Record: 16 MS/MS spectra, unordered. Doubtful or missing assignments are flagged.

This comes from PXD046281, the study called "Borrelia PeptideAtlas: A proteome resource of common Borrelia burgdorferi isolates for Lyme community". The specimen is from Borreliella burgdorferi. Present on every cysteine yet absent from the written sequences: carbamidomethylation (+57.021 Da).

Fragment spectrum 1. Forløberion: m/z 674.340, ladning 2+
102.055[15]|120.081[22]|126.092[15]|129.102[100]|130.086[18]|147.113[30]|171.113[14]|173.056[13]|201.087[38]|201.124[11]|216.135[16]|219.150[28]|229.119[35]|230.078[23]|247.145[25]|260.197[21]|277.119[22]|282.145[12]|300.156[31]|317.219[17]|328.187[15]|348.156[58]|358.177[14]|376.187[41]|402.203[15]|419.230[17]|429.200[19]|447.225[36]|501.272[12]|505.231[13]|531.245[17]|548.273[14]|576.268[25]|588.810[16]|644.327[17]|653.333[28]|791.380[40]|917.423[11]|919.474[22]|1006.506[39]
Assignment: (+42.01)-EGLSKSDAEELK (99%)
Molecular formula: C56H94N14O24
Calculated monoisotopic mass: 1346.6565 Da
Bond coverage: 7 of 11
Ions assigned: 102.055 -> immonium E | 129.102 -> y1-H2O | 130.086 -> y1-NH3 | 147.113 -> y1 | 201.087 -> a2 | 260.197 -> y2 | 402.203 -> int KSDA | 429.200 -> b4 | 588.810 -> y11^2+ | 644.327 -> b6 | 791.380 -> y7 | 919.474 -> y8 | 1006.506 -> y9

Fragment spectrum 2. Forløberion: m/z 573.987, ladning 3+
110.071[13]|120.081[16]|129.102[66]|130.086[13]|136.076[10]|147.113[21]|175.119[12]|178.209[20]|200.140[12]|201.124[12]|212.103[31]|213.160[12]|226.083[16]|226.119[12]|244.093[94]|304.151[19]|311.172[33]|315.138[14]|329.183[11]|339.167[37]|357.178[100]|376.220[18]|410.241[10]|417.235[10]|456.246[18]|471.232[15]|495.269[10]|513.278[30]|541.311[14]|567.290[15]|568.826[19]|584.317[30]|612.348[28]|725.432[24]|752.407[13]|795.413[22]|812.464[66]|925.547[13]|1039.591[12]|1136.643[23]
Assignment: (+42.01)-N(+0.98)KANIPNISIVHTQK (90%); or (+42.01)-NKAN(+0.98)IPNISIVHTQK (10%)
Molecular formula: C75H126N22O24
Calculated monoisotopic mass: 1718.9315 Da
Bond coverage: 10 of 14
Ions assigned (top candidate): 110.071 -> immonium H | 129.102 -> y1-H2O | 130.086 -> y1-NH3 | 147.113 -> y1 | 200.140 -> int KA | 201.124 -> int IS | 212.103 -> int PN | 213.160 -> int IV | 329.183 -> a3 | 339.167 -> b3-H2O | 357.178 -> b3 | 376.220 -> y3 | 495.269 -> y4-H2O | 513.278 -> y4 | 568.826 -> y10^2+ | 612.348 -> y5 | 725.432 -> y6 | 812.464 -> y7 | 925.547 -> y8 | 1039.591 -> y9 | 1136.643 -> y10

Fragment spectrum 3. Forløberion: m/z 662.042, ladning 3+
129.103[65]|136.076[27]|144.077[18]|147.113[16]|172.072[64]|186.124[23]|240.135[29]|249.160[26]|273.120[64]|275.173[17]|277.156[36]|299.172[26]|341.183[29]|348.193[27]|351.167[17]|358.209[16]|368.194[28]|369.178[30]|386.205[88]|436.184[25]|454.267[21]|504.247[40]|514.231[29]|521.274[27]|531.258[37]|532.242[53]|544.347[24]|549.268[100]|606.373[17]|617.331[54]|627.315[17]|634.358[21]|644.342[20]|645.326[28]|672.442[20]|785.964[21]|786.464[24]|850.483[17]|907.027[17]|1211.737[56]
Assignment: unassigned

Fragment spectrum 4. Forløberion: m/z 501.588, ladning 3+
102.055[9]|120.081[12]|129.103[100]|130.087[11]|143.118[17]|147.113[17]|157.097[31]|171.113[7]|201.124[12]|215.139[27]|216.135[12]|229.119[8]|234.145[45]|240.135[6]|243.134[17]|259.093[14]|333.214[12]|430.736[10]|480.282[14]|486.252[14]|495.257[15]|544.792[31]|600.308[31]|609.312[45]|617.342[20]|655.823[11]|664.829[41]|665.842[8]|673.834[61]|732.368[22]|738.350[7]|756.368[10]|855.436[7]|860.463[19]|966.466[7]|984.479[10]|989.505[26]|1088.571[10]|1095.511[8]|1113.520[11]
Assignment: (+42.01)-LEEVEKDHFVSK with an M+1 precursor (99%)
Molecular formula: C67H104N16O23
Calculated monoisotopic mass: 1500.7460 Da
Bond coverage: 11 of 11
Ions assigned: 102.055 -> immonium E | 120.081 -> immonium F | 129.103 -> y1-H2O | 130.087 -> y1-NH3 | 147.113 -> y1 | 201.124 -> int EV-CO | 216.135 -> y2-H2O | 229.119 -> int EV | 234.145 -> y2 | 259.093 -> int EE | 333.214 -> y3 | 430.736 -> y7^2+ | 480.282 -> y4 | 486.252 -> y8-H2O^2+ | 495.257 -> y8^2+ | 544.792 -> y9^2+ | 609.312 -> y10^2+ | 617.342 -> y5 | 664.829 -> y11-H2O^2+ | 673.834 -> y11^2+ | 732.368 -> y6 | 860.463 -> y7 | 989.505 -> y8 | 1088.571 -> y9

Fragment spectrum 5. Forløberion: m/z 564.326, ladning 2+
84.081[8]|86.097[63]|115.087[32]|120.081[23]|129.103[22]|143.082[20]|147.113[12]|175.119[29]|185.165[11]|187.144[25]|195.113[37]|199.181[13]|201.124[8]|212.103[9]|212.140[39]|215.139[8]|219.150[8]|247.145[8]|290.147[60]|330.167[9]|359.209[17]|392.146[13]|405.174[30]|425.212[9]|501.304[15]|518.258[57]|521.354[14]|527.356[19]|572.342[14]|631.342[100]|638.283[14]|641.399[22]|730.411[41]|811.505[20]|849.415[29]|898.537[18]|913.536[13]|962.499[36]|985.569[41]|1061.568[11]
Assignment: (+42.01)-VSSGINPIGIK with an M+1 precursor (99%)
Molecular formula: C50H87N13O16
Calculated monoisotopic mass: 1125.6394 Da
Bond coverage: 6 of 10
Ions assigned: 84.081 -> immonium K-NH3 | 86.097 -> immonium L/I | 129.103 -> y1-H2O | 147.113 -> y1 | 201.124 -> a2 | 527.356 -> y5 | 641.399 -> y6 | 811.505 -> y8 | 898.537 -> y9 | 985.569 -> y10

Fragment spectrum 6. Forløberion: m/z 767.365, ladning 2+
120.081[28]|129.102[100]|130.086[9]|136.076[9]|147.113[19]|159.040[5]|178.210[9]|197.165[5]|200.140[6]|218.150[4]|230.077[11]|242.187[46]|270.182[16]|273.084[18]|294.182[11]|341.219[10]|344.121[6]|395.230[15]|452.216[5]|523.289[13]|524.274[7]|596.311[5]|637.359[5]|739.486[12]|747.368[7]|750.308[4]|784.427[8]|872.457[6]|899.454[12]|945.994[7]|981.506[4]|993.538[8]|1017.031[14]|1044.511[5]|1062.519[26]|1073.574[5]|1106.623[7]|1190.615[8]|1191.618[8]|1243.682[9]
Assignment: (+42.01)-DN(+0.98)AKYDFLETFK (98%)
Molecular formula: C71H100N14O24
Calculated monoisotopic mass: 1532.7035 Da
Bond coverage: 9 of 11
Ions assigned: 120.081 -> immonium F | 129.102 -> y1-H2O | 130.086 -> y1-NH3 | 136.076 -> immonium Y | 147.113 -> y1 | 294.182 -> y2 | 395.230 -> y3 | 524.274 -> y4 | 637.359 -> y5 | 784.427 -> y6 | 899.454 -> y7 | 1044.511 -> y8-H2O | 1062.519 -> y8 | 1190.615 -> y9 | 1191.618 -> y9 13C

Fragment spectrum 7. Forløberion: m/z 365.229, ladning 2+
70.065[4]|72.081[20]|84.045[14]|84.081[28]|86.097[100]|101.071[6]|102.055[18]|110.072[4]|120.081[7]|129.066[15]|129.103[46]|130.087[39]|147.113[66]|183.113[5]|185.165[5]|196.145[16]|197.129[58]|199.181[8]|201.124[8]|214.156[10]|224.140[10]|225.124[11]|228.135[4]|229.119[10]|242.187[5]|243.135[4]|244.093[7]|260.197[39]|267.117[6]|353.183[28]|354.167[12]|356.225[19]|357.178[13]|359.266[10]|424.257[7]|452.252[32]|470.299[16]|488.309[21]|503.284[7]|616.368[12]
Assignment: LGAN(+0.98)LLK (99%)
Molecular formula: C33H60N8O10
Calculated monoisotopic mass: 728.4432 Da
Bond coverage: 5 of 6
Ions assigned: 84.081 -> immonium K-NH3 | 86.097 -> immonium L/I | 101.071 -> int GA-CO | 129.066 -> int GA | 129.103 -> y1-H2O | 130.087 -> y1-NH3 | 147.113 -> y1 | 201.124 -> int N(+0.98)L-CO | 214.156 -> a3 | 224.140 -> b3-H2O | 229.119 -> int N(+0.98)L | 242.187 -> y2-H2O | 244.093 -> int GAN(+0.98) | 260.197 -> y2 | 356.225 -> prec-H2O^2+ | 357.178 -> b4 | 452.252 -> b5-H2O | 470.299 -> y4-H2O | 488.309 -> y4 | 616.368 -> y6

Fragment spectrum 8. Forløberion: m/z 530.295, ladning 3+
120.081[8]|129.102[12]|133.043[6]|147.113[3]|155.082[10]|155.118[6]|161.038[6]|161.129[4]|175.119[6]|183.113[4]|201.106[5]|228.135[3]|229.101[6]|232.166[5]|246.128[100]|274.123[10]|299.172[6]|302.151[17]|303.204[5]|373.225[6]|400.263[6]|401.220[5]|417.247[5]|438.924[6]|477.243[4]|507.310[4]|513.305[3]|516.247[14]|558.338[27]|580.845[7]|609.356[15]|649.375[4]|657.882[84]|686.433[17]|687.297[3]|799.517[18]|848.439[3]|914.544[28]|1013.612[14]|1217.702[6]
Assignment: CIPGFVDLKGNVLR with an M+1 precursor (99%)
Molecular formula: C71H118N20O19S
Calculated monoisotopic mass: 1586.8603 Da
Bond coverage: 9 of 13
Ions assigned: 120.081 -> immonium F | 133.043 -> a1 | 155.082 -> int PG | 175.119 -> y1 | 246.128 -> a2 | 274.123 -> b2 | 302.151 -> int PGF | 400.263 -> y7^2+ | 401.220 -> int PGFV | 438.924 -> y12^3+ | 507.310 -> y9^2+ | 516.247 -> int PGFVD | 558.338 -> y5 | 580.845 -> y10^2+ | 609.356 -> y11^2+ | 649.375 -> y12-NH3^2+ | 657.882 -> y12^2+ | 686.433 -> y6 | 799.517 -> y7 | 914.544 -> y8 | 1013.612 -> y9 | 1217.702 -> y11

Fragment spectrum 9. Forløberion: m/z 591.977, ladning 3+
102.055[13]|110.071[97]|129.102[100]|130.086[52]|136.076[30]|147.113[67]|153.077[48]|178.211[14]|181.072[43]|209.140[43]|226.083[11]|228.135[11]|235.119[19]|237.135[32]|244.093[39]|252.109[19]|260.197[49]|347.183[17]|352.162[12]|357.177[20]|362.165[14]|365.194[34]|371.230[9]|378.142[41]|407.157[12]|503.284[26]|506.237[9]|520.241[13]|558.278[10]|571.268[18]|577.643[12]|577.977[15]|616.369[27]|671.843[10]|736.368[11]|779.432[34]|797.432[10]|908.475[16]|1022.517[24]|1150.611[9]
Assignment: (+42.01)-HVDKTKNEYINEIK with an M+1 precursor (99%)
Molecular formula: C78H125N21O26
Calculated monoisotopic mass: 1771.9105 Da
Bond coverage: 9 of 13
Ions assigned: 102.055 -> immonium E | 110.071 -> immonium H | 129.102 -> y1-H2O | 130.086 -> y1-NH3 | 136.076 -> immonium Y | 147.113 -> y1 | 226.083 -> int NE-H2O | 228.135 -> int IN | 244.093 -> int NE | 260.197 -> y2 | 357.177 -> int INE | 371.230 -> y3-H2O | 407.157 -> int NEY | 503.284 -> y4 | 520.241 -> int NEYI | 616.369 -> y5 | 779.432 -> y6 | 797.432 -> y13^2+ | 908.475 -> y7 | 1022.517 -> y8 | 1150.611 -> y9

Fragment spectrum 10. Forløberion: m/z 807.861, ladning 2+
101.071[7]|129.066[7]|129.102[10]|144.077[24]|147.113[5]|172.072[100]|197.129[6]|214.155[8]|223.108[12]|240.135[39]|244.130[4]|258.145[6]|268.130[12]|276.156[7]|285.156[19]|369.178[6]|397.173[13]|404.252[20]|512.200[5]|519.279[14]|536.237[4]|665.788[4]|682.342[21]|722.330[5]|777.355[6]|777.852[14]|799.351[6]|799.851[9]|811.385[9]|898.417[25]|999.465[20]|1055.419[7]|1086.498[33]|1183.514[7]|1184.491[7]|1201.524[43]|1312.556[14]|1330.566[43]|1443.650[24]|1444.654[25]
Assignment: (+42.01)-Q(+0.98)IEDSTSEYDKEK (45%); or (+42.01)-QIEDSTSEYDKEK with an M+1 precursor (45%)
Ions assigned (top candidate): 129.102 -> y1-H2O | 147.113 -> y1 | 244.130 -> int DK | 258.145 -> y2-H2O | 276.156 -> y2 | 404.252 -> y3 | 519.279 -> y4 | 536.237 -> int EYDK | 665.788 -> y11^2+ | 682.342 -> y5 | 722.330 -> y12^2+ | 811.385 -> y6 | 898.417 -> y7 | 999.465 -> y8 | 1086.498 -> y9 | 1183.514 -> y10-H2O | 1184.491 -> y10-NH3 | 1201.524 -> y10 | 1312.556 -> y11-H2O | 1330.566 -> y11 | 1443.650 -> y12 | 1444.654 -> y12 13C

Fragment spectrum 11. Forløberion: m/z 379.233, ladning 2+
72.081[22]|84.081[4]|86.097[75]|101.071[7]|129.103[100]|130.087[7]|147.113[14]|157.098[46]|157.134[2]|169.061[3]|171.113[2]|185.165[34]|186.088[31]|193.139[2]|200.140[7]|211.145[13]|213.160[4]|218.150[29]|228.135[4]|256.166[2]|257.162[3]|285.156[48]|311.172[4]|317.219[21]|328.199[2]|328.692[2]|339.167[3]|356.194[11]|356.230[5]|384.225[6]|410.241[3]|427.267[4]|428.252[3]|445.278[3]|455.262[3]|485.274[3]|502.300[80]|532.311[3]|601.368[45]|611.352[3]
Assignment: (+42.01)-LVGQVAK with an M+1 precursor (90%)
Molecular formula: C34H61N9O10
Calculated monoisotopic mass: 755.4541 Da
Bond coverage: 6 of 6
Ions assigned: 72.081 -> immonium V | 84.081 -> immonium K-NH3 | 86.097 -> immonium L/I | 101.071 -> immonium Q | 129.103 -> y1-H2O | 130.087 -> y1-NH3 | 147.113 -> y1 | 157.098 -> int VG | 171.113 -> int VA | 186.088 -> int GQ | 200.140 -> y2-H2O | 218.150 -> y2 | 228.135 -> int QV | 285.156 -> int VGQ | 317.219 -> y3 | 356.194 -> int GQVA | 384.225 -> int VGQV | 427.267 -> y4-H2O | 428.252 -> y4-NH3 | 445.278 -> y4 | 485.274 -> y5-NH3 | 502.300 -> y5 | 601.368 -> y6

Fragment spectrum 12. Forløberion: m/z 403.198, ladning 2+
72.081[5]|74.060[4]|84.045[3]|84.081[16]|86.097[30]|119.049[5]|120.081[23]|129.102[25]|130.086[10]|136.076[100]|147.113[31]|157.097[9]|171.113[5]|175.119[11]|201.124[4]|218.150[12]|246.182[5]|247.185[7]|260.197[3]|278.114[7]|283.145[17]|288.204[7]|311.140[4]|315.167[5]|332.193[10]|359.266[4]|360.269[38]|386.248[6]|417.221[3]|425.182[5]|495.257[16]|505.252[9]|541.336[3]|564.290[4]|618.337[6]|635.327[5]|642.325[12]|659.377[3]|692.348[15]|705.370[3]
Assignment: unknown

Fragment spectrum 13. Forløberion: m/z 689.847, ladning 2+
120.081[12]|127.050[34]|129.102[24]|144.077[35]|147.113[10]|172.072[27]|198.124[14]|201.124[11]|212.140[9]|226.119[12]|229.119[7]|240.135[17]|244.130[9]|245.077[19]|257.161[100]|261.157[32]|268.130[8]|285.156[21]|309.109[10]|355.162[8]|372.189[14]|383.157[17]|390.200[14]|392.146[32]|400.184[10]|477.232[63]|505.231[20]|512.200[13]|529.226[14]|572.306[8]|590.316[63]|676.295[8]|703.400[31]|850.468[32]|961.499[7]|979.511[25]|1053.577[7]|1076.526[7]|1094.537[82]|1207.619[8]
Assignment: unassigned

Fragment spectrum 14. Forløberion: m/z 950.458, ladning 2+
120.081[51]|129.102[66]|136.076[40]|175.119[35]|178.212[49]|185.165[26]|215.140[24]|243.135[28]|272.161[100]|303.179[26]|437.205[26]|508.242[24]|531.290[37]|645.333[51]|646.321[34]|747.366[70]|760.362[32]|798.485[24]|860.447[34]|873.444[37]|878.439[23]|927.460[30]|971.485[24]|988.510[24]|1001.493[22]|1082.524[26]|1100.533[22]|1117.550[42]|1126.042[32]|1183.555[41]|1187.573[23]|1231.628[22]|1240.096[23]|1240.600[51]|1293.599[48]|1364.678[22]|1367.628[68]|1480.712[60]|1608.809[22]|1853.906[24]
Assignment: none found

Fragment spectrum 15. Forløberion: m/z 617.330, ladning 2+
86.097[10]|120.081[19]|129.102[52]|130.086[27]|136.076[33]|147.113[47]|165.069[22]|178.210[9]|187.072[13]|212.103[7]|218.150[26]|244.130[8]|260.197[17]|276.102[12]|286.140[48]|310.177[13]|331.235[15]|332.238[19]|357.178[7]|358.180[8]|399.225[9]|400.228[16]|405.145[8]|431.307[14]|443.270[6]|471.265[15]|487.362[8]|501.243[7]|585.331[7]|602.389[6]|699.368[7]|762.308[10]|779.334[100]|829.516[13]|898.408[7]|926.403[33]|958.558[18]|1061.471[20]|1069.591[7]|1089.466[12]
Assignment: M(+15.99)QENLDKVLK (99%)
Molecular formula: C52H92N14O18S
Calculated monoisotopic mass: 1232.6435 Da
Bond coverage: 6 of 9
Ions assigned: 86.097 -> immonium L/I | 129.102 -> y1-H2O | 130.086 -> y1-NH3 | 147.113 -> y1 | 212.103 -> b2-CH4SO | 260.197 -> y2 | 276.102 -> b2 | 357.178 -> int ENL | 405.145 -> b3 | 471.265 -> y8-NH3^2+ | 487.362 -> y4 | 585.331 -> prec-CH4SO^2+ | 602.389 -> y5 | 829.516 -> y7 | 958.558 -> y8 | 1069.591 -> y9-NH3

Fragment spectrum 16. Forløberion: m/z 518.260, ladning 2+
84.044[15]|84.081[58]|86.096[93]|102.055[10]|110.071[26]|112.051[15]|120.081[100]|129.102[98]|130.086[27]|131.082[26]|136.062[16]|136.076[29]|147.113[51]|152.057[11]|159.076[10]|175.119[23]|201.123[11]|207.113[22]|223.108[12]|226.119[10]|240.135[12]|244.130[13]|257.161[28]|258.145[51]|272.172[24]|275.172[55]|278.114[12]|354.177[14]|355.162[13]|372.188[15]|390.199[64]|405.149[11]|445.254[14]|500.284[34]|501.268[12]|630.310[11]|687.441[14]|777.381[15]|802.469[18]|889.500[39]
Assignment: no reliable match